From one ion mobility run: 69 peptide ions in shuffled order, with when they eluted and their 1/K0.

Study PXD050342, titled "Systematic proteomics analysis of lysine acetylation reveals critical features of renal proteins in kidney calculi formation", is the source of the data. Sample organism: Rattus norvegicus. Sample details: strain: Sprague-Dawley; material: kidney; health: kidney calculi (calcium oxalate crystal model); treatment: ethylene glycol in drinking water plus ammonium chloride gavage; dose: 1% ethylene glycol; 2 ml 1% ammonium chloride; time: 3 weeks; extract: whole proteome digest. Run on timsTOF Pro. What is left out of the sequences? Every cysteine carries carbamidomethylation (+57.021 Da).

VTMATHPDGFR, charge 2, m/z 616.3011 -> 1/K0 0.954, RT 18.8 min
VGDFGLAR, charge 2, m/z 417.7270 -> 1/K0 0.801, RT 30.7 min
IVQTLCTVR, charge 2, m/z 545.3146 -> 1/K0 0.896, RT 25.1 min
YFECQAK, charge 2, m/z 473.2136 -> 1/K0 0.850, RT 11.2 min
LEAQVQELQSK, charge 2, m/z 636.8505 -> 1/K0 0.982, RT 27.7 min
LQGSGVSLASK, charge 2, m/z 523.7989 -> 1/K0 0.882, RT 17.5 min
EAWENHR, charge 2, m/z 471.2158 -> 1/K0 0.835, RT 8.0 min
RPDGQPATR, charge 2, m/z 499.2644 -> 1/K0 0.864, RT 6.3 min
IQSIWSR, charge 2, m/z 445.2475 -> 1/K0 0.807, RT 33.6 min
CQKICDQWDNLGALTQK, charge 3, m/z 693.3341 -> 1/K0 0.896, RT 51.1 min
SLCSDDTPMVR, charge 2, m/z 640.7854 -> 1/K0 0.940, RT 25.3 min
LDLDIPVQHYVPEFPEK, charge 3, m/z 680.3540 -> 1/K0 0.876, RT 76.9 min
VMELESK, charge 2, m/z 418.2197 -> 1/K0 0.805, RT 15.5 min
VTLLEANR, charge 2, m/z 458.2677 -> 1/K0 0.841, RT 26.6 min
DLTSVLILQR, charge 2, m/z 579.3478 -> 1/K0 0.951, RT 72.0 min
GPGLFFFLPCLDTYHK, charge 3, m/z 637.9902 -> 1/K0 0.874, RT 81.6 min
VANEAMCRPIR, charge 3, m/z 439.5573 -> 1/K0 0.773, RT 13.0 min
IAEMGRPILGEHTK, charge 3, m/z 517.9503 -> 1/K0 0.854, RT 22.7 min
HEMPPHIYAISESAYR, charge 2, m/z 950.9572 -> 1/K0 1.156, RT 36.1 min
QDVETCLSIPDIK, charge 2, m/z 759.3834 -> 1/K0 1.046, RT 58.5 min
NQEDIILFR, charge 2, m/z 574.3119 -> 1/K0 0.923, RT 59.3 min
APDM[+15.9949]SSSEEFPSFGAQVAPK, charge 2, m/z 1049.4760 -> 1/K0 1.205, RT 53.1 min
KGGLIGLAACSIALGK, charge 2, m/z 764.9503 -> 1/K0 1.063, RT 62.1 min
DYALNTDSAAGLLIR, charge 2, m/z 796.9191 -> 1/K0 1.065, RT 70.0 min
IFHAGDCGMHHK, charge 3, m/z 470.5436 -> 1/K0 0.801, RT 7.8 min
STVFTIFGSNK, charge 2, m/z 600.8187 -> 1/K0 0.922, RT 62.9 min
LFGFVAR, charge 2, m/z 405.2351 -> 1/K0 0.787, RT 52.6 min
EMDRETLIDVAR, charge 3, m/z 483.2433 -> 1/K0 0.812, RT 37.7 min
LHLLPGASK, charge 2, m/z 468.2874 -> 1/K0 0.838, RT 28.8 min
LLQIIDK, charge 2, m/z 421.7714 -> 1/K0 0.789, RT 43.8 min
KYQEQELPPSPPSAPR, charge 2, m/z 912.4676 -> 1/K0 1.117, RT 25.1 min
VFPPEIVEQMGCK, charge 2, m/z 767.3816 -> 1/K0 1.044, RT 63.4 min
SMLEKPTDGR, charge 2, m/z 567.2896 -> 1/K0 0.942, RT 10.6 min
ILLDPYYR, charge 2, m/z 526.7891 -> 1/K0 0.917, RT 56.3 min
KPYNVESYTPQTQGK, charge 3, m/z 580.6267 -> 1/K0 0.819, RT 18.9 min
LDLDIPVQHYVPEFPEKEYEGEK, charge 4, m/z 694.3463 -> 1/K0 0.973, RT 71.9 min
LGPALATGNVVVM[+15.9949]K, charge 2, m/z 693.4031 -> 1/K0 1.025, RT 44.0 min
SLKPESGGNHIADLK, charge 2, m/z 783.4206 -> 1/K0 1.060, RT 15.7 min
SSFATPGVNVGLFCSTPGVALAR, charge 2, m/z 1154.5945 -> 1/K0 1.280, RT 79.2 min
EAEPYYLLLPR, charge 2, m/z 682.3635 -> 1/K0 0.985, RT 73.4 min
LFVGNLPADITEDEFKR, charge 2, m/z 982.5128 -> 1/K0 1.219, RT 69.3 min
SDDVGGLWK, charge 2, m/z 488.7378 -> 1/K0 0.824, RT 37.0 min
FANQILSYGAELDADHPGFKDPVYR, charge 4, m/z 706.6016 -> 1/K0 0.943, RT 66.9 min
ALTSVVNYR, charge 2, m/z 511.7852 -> 1/K0 0.885, RT 32.0 min
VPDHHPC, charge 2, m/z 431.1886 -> 1/K0 0.814, RT 6.4 min
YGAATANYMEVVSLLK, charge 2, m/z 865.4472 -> 1/K0 1.153, RT 79.4 min
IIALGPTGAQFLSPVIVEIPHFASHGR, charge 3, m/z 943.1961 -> 1/K0 1.242, RT 79.8 min
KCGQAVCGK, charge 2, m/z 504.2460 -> 1/K0 0.833, RT 4.7 min
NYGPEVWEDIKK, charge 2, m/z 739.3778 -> 1/K0 1.020, RT 43.0 min
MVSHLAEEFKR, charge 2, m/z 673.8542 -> 1/K0 1.026, RT 21.0 min
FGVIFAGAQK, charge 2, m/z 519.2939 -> 1/K0 0.845, RT 49.7 min
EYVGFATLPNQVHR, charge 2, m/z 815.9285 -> 1/K0 1.111, RT 46.6 min
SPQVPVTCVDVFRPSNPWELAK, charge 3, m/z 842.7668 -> 1/K0 1.064, RT 74.4 min
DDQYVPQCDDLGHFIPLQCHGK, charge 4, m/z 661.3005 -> 1/K0 0.897, RT 60.0 min
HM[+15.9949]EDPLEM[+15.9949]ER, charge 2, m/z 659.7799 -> 1/K0 0.959, RT 12.8 min
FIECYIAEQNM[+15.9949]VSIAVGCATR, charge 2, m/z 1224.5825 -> 1/K0 1.312, RT 67.9 min
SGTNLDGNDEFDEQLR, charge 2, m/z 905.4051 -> 1/K0 1.117, RT 47.3 min
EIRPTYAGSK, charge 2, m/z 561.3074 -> 1/K0 0.915, RT 9.6 min
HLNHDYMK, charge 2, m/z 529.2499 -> 1/K0 0.917, RT 7.7 min
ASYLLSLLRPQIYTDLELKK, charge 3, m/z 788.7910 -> 1/K0 1.048, RT 79.0 min
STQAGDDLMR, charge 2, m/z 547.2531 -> 1/K0 0.873, RT 16.0 min
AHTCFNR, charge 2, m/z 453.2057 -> 1/K0 0.802, RT 6.7 min
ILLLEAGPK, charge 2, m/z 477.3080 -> 1/K0 0.854, RT 50.5 min
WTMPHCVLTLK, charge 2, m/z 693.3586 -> 1/K0 1.034, RT 56.7 min
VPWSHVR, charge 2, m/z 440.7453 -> 1/K0 0.828, RT 15.7 min
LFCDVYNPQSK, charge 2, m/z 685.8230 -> 1/K0 0.990, RT 38.7 min
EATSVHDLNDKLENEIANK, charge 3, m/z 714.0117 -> 1/K0 0.953, RT 37.5 min
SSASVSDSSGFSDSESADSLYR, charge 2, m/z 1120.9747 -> 1/K0 1.234, RT 38.4 min
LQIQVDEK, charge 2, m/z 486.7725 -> 1/K0 0.852, RT 25.1 min